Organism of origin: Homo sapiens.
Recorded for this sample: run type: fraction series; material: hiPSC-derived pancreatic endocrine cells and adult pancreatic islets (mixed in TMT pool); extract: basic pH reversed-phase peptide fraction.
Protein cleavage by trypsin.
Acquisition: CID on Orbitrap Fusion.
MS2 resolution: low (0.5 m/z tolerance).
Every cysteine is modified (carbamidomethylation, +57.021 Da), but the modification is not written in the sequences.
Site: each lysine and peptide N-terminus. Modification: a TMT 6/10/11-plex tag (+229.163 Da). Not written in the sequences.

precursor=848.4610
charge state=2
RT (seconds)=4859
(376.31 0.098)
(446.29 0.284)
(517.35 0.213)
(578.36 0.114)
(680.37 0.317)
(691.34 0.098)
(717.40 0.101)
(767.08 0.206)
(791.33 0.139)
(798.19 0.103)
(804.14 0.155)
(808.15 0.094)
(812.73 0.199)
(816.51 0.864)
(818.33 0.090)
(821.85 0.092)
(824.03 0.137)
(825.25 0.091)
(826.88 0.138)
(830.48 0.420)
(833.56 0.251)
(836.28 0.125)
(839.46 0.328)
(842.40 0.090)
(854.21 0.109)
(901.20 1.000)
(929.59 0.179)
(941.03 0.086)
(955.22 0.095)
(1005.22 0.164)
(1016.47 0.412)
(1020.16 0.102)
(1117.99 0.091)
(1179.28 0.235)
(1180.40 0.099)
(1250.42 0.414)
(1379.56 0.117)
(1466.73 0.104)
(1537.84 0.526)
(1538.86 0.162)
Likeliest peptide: SEAYSSPSIVLSAR [almost certain]
Modifications: only the fixed ones
Chemical formula: C71[13C]4H123N18[15N]O25
Matched intensity: 36%
Cleavages seen: 6 of 13
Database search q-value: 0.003
Protein: Dolichyl-diphosphooligosaccharide--protein glycosyltransferase subunit STT3A (STT3A, P46977)
Position in protein: 480-493
Organism: Homo sapiens
Precursor neutral mass: 1694.907 Da
Specificity: one end was not made by the enzyme
Fragment ions:
446.29  y4 or b2
517.35  b3
680.37  b4
767.08  b5
836.28  b6-H2O
839.46  p-H2O 2+
842.40  y8
854.21  b6
929.59  y9
1016.47  y10
1179.28  y11
1180.40  y11 isotope
1250.42  y12
1379.56  y13